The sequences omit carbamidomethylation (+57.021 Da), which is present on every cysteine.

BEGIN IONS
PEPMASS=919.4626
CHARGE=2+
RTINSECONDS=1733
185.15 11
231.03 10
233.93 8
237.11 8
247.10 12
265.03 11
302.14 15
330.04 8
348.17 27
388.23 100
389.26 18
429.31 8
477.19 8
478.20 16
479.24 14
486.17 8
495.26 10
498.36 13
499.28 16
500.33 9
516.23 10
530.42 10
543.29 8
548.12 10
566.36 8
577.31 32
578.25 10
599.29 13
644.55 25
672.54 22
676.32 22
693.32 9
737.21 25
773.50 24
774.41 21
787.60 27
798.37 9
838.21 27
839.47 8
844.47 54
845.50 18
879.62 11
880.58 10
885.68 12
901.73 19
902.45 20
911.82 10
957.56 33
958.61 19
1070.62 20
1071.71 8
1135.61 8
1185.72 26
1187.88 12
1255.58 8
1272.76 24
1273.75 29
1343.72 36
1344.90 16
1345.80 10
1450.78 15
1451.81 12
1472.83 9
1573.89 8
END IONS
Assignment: YTTEASDLLAEKQPGSK (99%)
Modified residues: none | Formula: C79H128N20O30 | Calculated monoisotopic mass: 1836.9105 Da | Precursor error: +0.1 ppm | Intensity explained: 56% | Measured neutral mass: 1836.911 Da | Stretches of unproven order: Y1-T2, E11-K12, P14-K17
Peak labels: 237.11 -> a2, 247.10 -> b2-H2O, 265.03 -> b2, 348.17 -> b3-H2O, 388.23 -> y4, 389.26 -> y4 M+1, 477.19 -> b4-H2O, 495.26 -> b4, 498.36 -> y5-H2O, 499.28 -> y5-NH3, 516.23 -> y5, 566.36 -> b5, 672.54 -> y13 2+, 773.50 -> y7, 787.60 -> y15 2+, 844.47 -> y8, 845.50 -> y8 M+1, 957.56 -> y9, 958.61 -> y9 M+1, 1070.62 -> y10, 1071.71 -> y10 M+1, 1185.72 -> y11, 1255.58 -> y12-NH3, 1272.76 -> y12, 1343.72 -> y13, 1344.90 -> y13 M+1, 1450.78 -> b13, 1451.81 -> b13 M+1, 1472.83 -> y14, 1573.89 -> y15

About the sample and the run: The sample: organism: enrichment culture (Acetobacterium wieringae and Comamonas sp.); material: cells; medium: H2/bicarbonate minimal medium; treatment: isoprene; time: 10 days. For digestion, trypsin was used. The fragmentation method was HCD, and the measurements were made on Orbitrap Fusion Lumos. Expect fragment mass errors of up to 0.5 m/z.